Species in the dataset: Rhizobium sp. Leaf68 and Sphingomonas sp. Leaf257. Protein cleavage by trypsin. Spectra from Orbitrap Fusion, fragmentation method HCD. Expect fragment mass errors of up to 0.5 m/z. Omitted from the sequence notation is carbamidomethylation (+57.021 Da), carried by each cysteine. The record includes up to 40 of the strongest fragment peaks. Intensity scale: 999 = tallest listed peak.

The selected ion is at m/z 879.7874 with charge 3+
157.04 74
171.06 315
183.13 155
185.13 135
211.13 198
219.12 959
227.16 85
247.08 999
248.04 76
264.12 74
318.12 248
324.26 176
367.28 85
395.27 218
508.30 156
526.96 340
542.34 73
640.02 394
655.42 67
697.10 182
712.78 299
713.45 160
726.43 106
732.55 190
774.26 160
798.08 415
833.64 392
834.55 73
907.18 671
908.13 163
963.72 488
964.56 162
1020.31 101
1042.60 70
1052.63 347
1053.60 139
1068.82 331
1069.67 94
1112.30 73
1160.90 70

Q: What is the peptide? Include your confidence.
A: DMAPSPIIFAMANPEPEIRPELAK
P(correct): 0.99

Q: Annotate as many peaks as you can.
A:
219.12 a2
247.08 b2
318.12 b3
526.96 y9++
640.02 y11++
697.10 y12++
712.78 y19+++
713.45 y6
732.55 y13++
774.26 y21+++
798.08 y14++
833.64 y15++
907.18 y16++
963.72 y17++
1020.31 y18++
1052.63 y9
1053.60 y9 isotope
1068.82 y19++
1112.30 y20++
1160.90 y21++

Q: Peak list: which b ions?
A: b2 and b3.

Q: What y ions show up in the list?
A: y6, y9, y11, y12, y13, y14, y15, y16, y17, y18, y19, y20 and y21.

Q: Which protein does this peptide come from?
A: NADP-dependent malic enzyme (N4G62_11870, A0ABU5LS02, Sphingomonas sanguinis), residues 279 to 302; the same sequence is also encoded elsewhere (other genes: 4).